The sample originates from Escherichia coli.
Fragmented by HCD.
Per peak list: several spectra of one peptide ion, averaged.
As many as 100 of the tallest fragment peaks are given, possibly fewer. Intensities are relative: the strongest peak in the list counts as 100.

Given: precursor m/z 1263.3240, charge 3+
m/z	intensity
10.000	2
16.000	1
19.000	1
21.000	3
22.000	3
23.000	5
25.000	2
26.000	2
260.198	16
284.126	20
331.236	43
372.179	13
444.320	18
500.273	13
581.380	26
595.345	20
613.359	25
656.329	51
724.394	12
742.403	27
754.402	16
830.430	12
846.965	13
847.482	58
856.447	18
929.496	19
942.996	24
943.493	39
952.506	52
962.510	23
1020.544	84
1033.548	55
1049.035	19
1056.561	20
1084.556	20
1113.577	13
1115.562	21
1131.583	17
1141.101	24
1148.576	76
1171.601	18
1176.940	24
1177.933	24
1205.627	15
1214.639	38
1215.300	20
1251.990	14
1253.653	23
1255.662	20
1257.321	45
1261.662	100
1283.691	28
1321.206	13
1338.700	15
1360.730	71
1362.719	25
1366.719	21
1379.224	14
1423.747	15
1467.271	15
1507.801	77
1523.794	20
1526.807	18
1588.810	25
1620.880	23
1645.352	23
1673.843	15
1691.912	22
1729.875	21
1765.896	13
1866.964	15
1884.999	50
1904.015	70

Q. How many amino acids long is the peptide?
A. Residues: 35.

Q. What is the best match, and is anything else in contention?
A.
1) ELEKLENSLGGIKDMGGLPDALFVIDADHEHIAIK (0.99)

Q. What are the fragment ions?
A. y11 = 1261.66, y13 = 1507.80, y10 = 1148.58, y12 = 1360.73, y17 = 1904.02, y7 = 847.48, y9 = 1033.55, y17++ = 952.51, b18 = 1885.00, precursor-H2O+++ = 1257.32, y3 = 331.24, b18++ M+1 = 943.49, b23++ = 1214.64, b12 = 1283.69, b6 = 742.40, y5 = 581.38, b5 = 613.36, b18++ = 943.00, b22++ = 1141.10, y14 = 1620.88, y8 = 962.51, y15 = 1691.91, y26++ = 1366.72, b5-H2O = 595.35, y29++ = 1523.79, b9 = 1056.56, internal PDA = 284.13, b24-NH3++ = 1255.66, b21++ = 1084.56, b20++ = 1049.04, b14 = 1526.81, y4 = 444.32, b7 = 856.45, y21++ = 1131.58, y13++ = 754.40, y2 = 260.20, b23-H2O++ = 1205.63, b18-H2O = 1866.96, b10 = 1113.58, b4 = 500.27, b3 = 372.18, b6-H2O = 724.39